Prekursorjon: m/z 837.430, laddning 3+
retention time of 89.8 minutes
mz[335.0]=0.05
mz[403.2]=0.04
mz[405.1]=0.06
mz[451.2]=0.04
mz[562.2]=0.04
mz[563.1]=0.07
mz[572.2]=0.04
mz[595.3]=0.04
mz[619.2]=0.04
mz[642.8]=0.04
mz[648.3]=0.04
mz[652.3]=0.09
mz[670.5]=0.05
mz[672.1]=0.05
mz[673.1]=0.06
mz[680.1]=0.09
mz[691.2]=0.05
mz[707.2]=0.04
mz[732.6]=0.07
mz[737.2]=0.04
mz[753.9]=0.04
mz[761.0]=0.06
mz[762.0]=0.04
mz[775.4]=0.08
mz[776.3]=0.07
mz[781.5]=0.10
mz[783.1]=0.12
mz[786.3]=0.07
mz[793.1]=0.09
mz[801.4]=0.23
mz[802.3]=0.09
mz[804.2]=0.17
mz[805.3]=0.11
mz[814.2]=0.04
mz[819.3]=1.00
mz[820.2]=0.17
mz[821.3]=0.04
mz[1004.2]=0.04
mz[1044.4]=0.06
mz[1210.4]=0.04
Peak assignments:
y2 335.0
y4 563.1
b9-18^2 642.8
b9^2 or y11-18^2 652.3
y5-18 673.1
b10^2 680.1
y5 691.2
b11^2 753.9
y14^2 781.5
y6-18 786.3
b4-18 801.4
y6 804.2
y6 13C 805.3
b4 819.3
b4 13C 820.2
b6-17 1044.4
Best hit: [+304.2071]-C[+57.0215]QP[+15.9949]LELAGLGFAELQDLC[+57.0215]R (0.35)
Observed mass: 2509.268 Da

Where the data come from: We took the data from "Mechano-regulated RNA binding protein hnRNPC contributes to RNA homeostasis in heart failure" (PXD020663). Species: Homo sapiens. Proteins were digested with trypsin. Spectra from Orbitrap Fusion Lumos, fragmentation method CID. Fragment masses are of low resolution, good to about 0.5 m/z.